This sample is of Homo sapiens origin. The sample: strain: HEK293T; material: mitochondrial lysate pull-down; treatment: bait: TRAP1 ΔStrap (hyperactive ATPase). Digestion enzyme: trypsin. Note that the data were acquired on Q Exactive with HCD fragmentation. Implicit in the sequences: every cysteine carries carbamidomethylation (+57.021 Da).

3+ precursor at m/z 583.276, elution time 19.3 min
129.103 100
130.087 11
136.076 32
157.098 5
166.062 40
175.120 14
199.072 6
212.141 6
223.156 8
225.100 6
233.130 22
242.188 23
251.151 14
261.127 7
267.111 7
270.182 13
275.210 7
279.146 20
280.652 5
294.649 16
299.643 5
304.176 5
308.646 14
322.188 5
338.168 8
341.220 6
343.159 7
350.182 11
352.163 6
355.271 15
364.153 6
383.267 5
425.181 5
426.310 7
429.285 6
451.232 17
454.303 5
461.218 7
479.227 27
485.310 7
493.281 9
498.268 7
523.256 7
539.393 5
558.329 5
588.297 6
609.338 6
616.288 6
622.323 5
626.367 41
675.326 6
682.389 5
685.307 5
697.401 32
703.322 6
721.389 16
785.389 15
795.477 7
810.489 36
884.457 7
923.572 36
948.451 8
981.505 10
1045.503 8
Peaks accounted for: y1-H2O at 129.103 | y1-NH3 at 130.087 | immonium Y at 136.076 | b1 at 166.062 | a2 at 251.151 | y2 at 275.210 | b2 at 279.146 | b5-H2O++ at 299.643 | b5++ at 308.646 | a3 at 322.188 | b6-H2O++ at 343.159 | b3 at 350.182 | b6++ at 352.163 | int(YEA) at 364.153 | int(AEHS) at 425.181 | y4-CH4SO at 429.285 | a4 at 451.232 | b4-H2O at 461.218 | b4 at 479.227 | y4 at 493.281 | y8++ at 523.256 | y5-CH4SO at 558.329 | b5 at 616.288 | y5 at 622.323 | a6 at 675.326 | b6-H2O at 685.307 | b6 at 703.322 | y6-CH4SO at 721.389 | y6 at 785.389 | y7-CH4SO at 884.457 | y7 at 948.451 | y8-CH4SO at 981.505 | y8 at 1045.503
Putative peptide: (fo)-HLAEHSPYYEAM(ox)KK
Assignment confidence: 85%
Modified residues: formylation on the N-terminus and oxidation on M12; Share of listed intensity explained: 55%; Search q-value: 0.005; Organism: Homo sapiens; Order taken from the database: A11-M12